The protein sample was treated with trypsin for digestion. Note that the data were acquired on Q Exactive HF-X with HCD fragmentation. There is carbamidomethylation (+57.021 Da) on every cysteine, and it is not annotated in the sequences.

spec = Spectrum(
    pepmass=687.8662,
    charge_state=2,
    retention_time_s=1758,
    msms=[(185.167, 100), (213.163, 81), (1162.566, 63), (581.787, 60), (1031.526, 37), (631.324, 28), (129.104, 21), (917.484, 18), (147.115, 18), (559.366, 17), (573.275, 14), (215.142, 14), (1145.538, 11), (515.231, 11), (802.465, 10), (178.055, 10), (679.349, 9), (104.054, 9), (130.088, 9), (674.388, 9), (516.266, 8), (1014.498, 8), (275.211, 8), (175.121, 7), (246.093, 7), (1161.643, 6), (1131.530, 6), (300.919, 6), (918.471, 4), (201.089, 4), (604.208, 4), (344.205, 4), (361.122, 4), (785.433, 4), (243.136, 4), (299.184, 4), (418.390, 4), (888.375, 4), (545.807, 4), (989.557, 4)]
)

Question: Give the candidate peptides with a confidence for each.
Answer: IVMNDQDGNLKK
Confidence: confident, 99%

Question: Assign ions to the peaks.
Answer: {"104.05": "imm(M)", "129.10": "y1-H2O+", "130.09": "y1-NH3+", "147.12": "y1+", "185.17": "a2+", "213.16": "b2+", "246.09": "internal MN", "275.21": "y2+", "344.21": "b3+", "361.12": "internal MND", "516.27": "y9++", "559.37": "y5+", "573.28": "b5+", "581.79": "y10++", "631.32": "y11++", "674.39": "y6+", "679.35": "precursor-NH3++", "785.43": "y7-NH3+", "917.48": "y8+", "1014.50": "y9-NH3+", "1031.53": "y9+", "1145.54": "y10-NH3+", "1162.57": "y10+"}

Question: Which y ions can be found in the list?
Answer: y1, y2, y5, y6, y8, y9, y10 and y11.